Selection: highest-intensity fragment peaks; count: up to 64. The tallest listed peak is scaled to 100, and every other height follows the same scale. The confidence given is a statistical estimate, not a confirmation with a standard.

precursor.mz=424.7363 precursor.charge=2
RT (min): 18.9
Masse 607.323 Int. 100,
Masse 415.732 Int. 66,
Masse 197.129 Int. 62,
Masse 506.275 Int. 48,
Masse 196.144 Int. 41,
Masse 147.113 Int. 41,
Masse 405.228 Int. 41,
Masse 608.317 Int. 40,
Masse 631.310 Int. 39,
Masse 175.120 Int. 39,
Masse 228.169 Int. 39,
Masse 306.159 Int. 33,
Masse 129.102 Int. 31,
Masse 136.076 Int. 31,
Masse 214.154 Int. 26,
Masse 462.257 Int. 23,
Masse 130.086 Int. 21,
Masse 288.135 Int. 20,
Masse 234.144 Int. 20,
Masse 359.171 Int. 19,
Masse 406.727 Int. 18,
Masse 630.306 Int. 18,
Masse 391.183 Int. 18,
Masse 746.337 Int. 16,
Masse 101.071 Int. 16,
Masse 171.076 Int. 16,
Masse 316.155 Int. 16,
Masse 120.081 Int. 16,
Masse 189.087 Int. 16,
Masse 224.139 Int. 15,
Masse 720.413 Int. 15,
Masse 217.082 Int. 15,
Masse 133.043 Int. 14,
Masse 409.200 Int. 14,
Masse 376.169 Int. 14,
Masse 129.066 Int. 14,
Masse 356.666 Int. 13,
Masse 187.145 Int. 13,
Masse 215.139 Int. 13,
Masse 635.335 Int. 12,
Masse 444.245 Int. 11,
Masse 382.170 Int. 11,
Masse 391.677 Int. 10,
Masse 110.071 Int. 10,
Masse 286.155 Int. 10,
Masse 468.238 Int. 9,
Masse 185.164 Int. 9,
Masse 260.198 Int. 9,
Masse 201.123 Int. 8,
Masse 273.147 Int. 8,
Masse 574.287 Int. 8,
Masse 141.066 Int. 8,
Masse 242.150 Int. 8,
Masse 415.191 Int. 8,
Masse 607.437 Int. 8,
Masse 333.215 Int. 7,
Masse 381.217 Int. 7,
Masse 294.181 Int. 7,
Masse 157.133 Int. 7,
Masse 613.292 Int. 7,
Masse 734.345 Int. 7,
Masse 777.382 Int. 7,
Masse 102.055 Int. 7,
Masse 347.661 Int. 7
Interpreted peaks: 175.12 = y1+; 306.16 = y2+; 405.23 = y3+; 506.28 = y4+; 607.32 = y5+; 720.41 = y6+; 242.15 = b2+; 444.25 = b4+; 224.14 = b2-H2O+; 101.07 = a1+; 214.15 = a2+; 415.73 = precursor-H2O++
What it could be: {"QLTTVMR": "firm, 99%"}
Formula: C35H65N11O11S | Mass error: -0.6 ppm | Explained intensity: 33% | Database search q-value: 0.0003 | Neutral mass: 847.458 Da | Order not fixed by the main ion series: none

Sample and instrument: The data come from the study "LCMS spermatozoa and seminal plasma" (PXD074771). The sample was obtained from Equus caballus. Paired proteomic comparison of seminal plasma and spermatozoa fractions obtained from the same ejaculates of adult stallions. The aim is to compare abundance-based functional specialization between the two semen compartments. The sample: material: seminal plasma. Protease for the digest: trypsin. For these measurements the instrument was Q Exactive HF and fragmentation was done by HCD.